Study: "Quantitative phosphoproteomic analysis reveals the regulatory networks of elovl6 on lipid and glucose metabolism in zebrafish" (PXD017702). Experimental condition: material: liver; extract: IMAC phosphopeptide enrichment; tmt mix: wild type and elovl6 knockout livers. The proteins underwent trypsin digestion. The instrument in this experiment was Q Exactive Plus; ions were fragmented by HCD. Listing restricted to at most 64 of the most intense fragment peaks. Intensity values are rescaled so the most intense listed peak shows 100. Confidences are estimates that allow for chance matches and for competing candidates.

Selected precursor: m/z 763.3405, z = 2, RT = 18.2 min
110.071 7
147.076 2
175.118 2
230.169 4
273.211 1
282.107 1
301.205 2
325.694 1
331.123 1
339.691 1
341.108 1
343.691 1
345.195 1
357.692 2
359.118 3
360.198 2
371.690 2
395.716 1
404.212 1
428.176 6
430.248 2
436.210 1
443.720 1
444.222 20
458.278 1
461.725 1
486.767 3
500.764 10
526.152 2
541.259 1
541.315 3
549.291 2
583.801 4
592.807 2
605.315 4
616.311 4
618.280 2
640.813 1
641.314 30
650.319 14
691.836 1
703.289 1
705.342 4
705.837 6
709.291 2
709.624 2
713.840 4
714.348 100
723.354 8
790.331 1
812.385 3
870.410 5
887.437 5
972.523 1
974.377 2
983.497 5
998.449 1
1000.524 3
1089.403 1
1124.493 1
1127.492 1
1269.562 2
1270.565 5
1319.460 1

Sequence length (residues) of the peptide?
A total of 11 residues.

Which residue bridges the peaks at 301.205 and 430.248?
The step is 129.043; glutamate (E) has residue mass 129.043 and matches it.

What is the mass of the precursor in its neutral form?
It is 1524.666 Da, since (m/z − 1.00728) × 2 gives that value.

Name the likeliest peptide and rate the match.
[+229.1629]-AEADRDIPS[+79.9663]DQ
ID confidence: 99%

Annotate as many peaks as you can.
147.076 (y1), 230.169 (tag ion), 273.211 (a1), 301.205 (b1), 331.123 (y3-H3PO4), 428.176 (y4-H3PO4), 430.248 (b2), 444.222 (b6^2+), 500.764 (b7^2+), 526.152 (y4), 541.259 (y5-H3PO4), 549.291 (b8^2+), 583.801 (b9-H3PO4^2+), 616.311 (b4), 641.314 (b10-H3PO4^2+), 714.348 (precursor-H3PO4^2+), 812.385 (y7-H3PO4), 870.410 (b6-NH3), 887.437 (b6), 972.523 (a7), 983.497 (b7-NH3), 998.449 (y9-H3PO4), 1000.524 (b7), 1127.492 (y10-H3PO4)